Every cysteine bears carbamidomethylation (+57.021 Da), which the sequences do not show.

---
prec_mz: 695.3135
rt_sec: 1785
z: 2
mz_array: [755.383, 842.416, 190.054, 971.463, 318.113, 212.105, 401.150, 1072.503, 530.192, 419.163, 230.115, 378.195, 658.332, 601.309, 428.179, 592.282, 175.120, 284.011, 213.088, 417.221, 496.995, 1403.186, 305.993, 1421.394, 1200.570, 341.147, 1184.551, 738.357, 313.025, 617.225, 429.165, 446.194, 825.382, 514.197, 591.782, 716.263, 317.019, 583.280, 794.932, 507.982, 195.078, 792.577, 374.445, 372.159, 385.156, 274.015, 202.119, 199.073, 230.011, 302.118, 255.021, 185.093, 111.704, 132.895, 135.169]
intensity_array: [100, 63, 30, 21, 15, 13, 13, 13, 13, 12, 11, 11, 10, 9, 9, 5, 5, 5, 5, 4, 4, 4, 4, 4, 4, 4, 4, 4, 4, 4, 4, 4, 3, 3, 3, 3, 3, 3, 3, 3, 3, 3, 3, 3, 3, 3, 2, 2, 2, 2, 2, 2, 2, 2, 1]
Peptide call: [Acetyl]-M[Oxidation]QTESPGPSGNAR
How sure: very strong, 99%
Mods: acetylation on the N-terminus and oxidation on M1 | Chemical formula: C54H88N18O23S | Precursor mass error: +9.6 ppm | Explained intensity: 78% | Bonds covered: 9 of 12 | Protein: Transmembrane protein 139 (TMEM139, Q8IV31) | Location: 70-82 | Residues the ladder does not order: P8-S9, G10-A12
Peaks accounted for:
y1: 175.12
int SP: 185.09
b1: 190.05
int QT-CO: 202.12
int QT-H2O: 212.11
int QT: 230.12
b2: 318.11
y8++: 378.20
b3-H2O: 401.15
y4: 417.22
b3: 419.16
int QTES: 446.19
b4-H2O: 530.19
y12-H2O++: 591.78
y6: 601.31
b5-H2O: 617.23
y7: 658.33
y8-NH3: 738.36
y8: 755.38
y9-NH3: 825.38
y9: 842.42
y10: 971.46
y11: 1072.50
y12: 1200.57

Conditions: Taxon: Homo sapiens. MS/MS fragmentation: HCD.